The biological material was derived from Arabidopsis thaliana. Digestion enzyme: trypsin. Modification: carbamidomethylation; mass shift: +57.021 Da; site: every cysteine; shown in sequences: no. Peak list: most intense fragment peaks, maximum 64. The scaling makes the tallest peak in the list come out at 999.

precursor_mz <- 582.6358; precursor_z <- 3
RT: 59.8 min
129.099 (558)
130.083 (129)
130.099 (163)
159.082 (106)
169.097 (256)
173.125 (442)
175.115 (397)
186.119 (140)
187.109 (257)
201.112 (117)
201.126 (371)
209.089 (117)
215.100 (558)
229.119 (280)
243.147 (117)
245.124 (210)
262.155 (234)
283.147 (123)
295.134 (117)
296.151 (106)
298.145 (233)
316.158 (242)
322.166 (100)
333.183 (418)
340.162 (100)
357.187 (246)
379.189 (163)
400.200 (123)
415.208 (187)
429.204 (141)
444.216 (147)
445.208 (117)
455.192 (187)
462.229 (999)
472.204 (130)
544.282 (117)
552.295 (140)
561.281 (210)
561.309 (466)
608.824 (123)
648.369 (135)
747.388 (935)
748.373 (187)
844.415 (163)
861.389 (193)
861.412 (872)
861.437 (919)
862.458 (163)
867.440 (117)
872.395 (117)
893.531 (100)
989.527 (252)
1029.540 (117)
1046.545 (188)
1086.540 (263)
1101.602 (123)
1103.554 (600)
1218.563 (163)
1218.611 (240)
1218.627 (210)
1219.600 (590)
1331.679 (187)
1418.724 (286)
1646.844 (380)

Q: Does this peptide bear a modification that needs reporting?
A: No.

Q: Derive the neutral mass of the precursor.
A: Mass (neutral) 1744.886 Da, computed as (m/z − 1.00728) × 3.

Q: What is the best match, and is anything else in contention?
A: VDISLDGGKNWVEASR 99%

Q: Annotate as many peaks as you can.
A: 187.11 (a2), 201.13 (IS internal), 215.10 (b2), 229.12 (DI internal), 243.15 (KN internal), 245.12 (y2-NH3), 262.16 (y2), 316.16 (y3-NH3), 333.18 (y3), 400.20 (NWV internal), 444.22 (y4-H2O), 445.21 (y4-NH3), 462.23 (y4), 544.28 (y5-NH3), 552.30 (y10(2+)), 561.31 (y5), 747.39 (y6), 844.42 (y7-NH3), 861.41 (y7), 867.44 (b9-H2O), 989.53 (y8), 1046.55 (y9), 1086.54 (y10-NH3), 1103.55 (y10), 1218.56 (y11), 1331.68 (y12), 1418.72 (y13), 1646.84 (y15)

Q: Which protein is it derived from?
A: Sulfite oxidase (SOX, Q9S850), residues 301 to 316; it is shared, with other genes numbering 1.

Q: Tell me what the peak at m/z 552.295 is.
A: m/z 552.295 is y10(2+): the last 10 residues (GGKNWVEASR), charge 2+.

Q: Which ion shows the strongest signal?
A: For m/z 462.229, the assignment is y4: the last 4 residues (EASR), charge 1+.

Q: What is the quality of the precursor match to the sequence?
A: The theoretical value, m/z 582.6321, yields a relative error of +6.4 ppm.